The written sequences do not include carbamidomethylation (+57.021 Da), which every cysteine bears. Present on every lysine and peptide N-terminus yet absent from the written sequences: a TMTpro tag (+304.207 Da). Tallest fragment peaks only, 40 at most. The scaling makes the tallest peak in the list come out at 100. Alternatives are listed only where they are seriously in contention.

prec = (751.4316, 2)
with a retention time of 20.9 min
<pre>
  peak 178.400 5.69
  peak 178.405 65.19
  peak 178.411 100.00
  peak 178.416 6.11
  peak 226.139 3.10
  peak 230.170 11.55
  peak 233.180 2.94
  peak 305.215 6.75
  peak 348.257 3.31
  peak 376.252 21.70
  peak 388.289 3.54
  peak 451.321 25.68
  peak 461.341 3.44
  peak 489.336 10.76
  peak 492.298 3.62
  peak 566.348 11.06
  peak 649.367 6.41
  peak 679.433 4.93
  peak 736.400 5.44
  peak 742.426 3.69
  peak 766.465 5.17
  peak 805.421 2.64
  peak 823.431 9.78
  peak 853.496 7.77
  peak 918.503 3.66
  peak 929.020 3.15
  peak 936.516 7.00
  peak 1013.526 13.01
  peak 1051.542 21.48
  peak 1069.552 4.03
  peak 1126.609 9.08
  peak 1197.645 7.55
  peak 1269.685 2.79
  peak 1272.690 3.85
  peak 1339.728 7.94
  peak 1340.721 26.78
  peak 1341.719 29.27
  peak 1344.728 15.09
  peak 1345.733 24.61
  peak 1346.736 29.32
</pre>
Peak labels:
  451.321 y1
  566.348 y2
  679.433 y3
  766.465 y4
  853.496 y5
  1013.526 y6
  1126.609 y7
  376.252 b1
  489.336 b2
  649.367 b3
  736.400 b4
  823.431 b5
  936.516 b6
  1051.542 b7
  805.421 b5-H2O
  918.503 b6-H2O
  348.257 a1
  461.341 a2
  742.426 precursor-H2O^2
  305.215 cleaved tag
Top hit: AICSSIDK
Estimated confidence: 99%
Other contenders: none
Mods: only the fixed ones
Theoretical neutral mass: 1500.8467 Da
Precursor mass error: +1.3 ppm
Bonds covered: 7 of 7
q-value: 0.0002
Protein match: Histidine--tRNA ligase, mitochondrial (HARS2, P49590)
Protein's organism: Homo sapiens
Neutral mass: 1500.849 Da
Residues the ladder does not order: none

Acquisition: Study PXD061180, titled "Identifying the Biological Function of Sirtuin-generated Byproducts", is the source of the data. The origin of the sample is Homo sapiens. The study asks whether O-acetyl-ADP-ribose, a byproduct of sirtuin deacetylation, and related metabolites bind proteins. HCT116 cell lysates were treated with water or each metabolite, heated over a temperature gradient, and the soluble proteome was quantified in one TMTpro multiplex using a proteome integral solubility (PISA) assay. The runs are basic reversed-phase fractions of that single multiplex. Sample details: strain: HCT116; material: cell lysate; extract: soluble fraction after 48-58 °C heat gradient; multiplexed treatments: water control, O-acetyl-ADP-ribose, ADP-ribose, nicotinamide, NAD, AMP (1 mM each). Peptides were produced with trypsin as the protease. Precursors were fragmented using HCD; instrument: Orbitrap Fusion Lumos.